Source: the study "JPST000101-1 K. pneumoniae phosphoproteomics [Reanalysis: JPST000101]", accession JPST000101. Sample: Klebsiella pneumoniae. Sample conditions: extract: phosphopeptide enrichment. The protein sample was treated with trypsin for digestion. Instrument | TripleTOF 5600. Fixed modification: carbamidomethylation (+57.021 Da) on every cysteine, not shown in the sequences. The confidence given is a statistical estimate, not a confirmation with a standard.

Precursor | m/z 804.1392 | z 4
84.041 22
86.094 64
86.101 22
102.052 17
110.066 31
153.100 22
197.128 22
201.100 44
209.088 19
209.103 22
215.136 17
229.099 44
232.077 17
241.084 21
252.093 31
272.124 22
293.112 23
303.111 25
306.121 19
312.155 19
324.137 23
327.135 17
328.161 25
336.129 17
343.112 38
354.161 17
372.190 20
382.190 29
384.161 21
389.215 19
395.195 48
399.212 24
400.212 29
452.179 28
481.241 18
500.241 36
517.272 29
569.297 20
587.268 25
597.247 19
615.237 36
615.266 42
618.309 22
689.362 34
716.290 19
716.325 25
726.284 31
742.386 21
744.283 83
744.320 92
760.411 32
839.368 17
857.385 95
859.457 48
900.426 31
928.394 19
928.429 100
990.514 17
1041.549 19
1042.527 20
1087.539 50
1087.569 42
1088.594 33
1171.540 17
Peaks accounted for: y4 389.215; y5 +Q 517.272; y6 +T 618.309; y7 +A 689.362; y9 +VA 859.457; y10 +M 990.514; y11 +P 1087.569; b2 +HA 209.103; b7 744.283; b8 +I 857.385; b9 +A 928.429; y4-17 372.190; y5-17 500.241; y8-18 742.386; b3-18 306.121; b6-18 597.247; b7-18 726.284; b8-18 839.368; a9 900.426; int. AAE 272.124; int. CAA 303.111; L/I immonium 86.094
Peptide: HADAGYEIAIECAAEQGLNLPMVAATQGNAK
Reliability: 0.90
PTMs: only the fixed ones; Chemical formula: C136H217N39O47S2; Theoretical neutral mass: 3212.5230 Da; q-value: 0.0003; Organism: Klebsiella pneumoniae; Residues the ladder does not order: H1-A2, D3-E7, I10-L20, V23-A24, G28-K31